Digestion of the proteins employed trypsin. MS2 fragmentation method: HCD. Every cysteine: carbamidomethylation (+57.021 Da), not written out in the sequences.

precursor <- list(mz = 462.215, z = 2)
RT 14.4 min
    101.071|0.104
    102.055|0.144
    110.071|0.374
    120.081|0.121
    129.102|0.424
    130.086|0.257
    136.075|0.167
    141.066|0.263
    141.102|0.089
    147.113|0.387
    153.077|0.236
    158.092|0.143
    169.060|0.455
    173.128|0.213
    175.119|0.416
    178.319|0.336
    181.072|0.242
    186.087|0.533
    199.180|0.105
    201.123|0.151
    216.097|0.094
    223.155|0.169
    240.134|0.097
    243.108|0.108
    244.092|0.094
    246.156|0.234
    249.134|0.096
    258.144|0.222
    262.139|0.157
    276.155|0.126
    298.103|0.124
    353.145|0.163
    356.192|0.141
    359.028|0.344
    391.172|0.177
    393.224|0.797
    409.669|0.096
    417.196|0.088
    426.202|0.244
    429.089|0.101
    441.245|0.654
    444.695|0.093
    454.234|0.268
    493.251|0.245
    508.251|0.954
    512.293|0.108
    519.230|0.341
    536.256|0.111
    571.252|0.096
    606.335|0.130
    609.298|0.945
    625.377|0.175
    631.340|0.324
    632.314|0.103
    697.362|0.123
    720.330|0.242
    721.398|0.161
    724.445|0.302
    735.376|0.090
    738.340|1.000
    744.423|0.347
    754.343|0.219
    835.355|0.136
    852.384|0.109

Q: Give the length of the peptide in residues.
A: Length: 8 residues.

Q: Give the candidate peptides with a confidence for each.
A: ANETDFAR 99%

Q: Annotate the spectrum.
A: 175.119 = y1, 246.156 = y2, 393.224 = y3, 508.251 = y4, 609.298 = y5, 738.340 = y6, 852.384 = y7, 186.087 = b2, 720.330 = y6-18, 835.355 = y7-17, 169.060 = b2-17, 298.103 = b3-17, 158.092 = a2, 102.055 = imm(E), 120.081 = imm(F)

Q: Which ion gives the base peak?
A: The ion y6 gives the peak at m/z 738.340; it corresponds to the last 6 residues (ETDFAR), charge 1+.

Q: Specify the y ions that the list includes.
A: y1, y2, y3, y4, y5, y6 and y7.